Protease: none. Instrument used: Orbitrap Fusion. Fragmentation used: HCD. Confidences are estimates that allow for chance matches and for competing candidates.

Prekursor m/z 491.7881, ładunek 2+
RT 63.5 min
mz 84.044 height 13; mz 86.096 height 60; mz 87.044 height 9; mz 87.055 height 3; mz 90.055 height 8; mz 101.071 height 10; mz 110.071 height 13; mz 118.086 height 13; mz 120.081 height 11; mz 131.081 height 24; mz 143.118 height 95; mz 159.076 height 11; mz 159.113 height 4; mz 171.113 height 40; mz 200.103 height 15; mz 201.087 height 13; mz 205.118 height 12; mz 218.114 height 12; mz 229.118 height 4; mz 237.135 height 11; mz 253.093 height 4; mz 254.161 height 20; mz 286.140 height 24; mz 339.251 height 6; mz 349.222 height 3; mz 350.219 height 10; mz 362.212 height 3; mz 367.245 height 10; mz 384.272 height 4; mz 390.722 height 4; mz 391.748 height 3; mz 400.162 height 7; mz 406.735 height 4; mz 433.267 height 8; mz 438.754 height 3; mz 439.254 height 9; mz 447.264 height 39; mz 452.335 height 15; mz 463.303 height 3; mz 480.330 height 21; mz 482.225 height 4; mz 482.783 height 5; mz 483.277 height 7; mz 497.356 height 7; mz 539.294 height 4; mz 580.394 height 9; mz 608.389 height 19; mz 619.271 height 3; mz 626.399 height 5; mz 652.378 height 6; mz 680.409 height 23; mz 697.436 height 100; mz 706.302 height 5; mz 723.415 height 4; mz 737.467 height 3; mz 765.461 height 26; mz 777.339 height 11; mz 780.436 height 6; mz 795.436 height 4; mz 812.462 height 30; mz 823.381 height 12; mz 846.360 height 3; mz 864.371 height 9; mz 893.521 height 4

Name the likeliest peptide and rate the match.
GLDPRLLQA (99%)

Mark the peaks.
y1	90.055
y2	218.114
y6	697.436
y6++	349.222
y7	812.462
y7++	406.735
b2	171.113
b3	286.140
b5	539.294
b6	652.378
b7	765.461
b8	893.521
b8++	447.264
y2-H2O	200.103
y2-NH3	201.087
y6-NH3	680.409
y7-NH3	795.436
b8-NH3++	438.754
a2	143.118
a7	737.467
parent-H2O++	482.783
parent-NH3++	483.277
LD internal	229.118
PR internal	254.161
PRL internal	367.245
PRLL internal	480.330
PRLLQ internal	608.389
immonium Q-NH3	84.044
immonium L/I	86.096
immonium Q	101.071

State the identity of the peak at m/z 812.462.
At m/z 812.462 the ion is y7, which denotes the last 7 residues (DPRLLQA), charge 1+.

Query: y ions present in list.
y1, y2, y6 and y7.

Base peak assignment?
m/z 697.436 is assigned as y6, that is, the last 6 residues (PRLLQA), charge 1+.

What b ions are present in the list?
b2, b3, b5, b6, b7 and b8.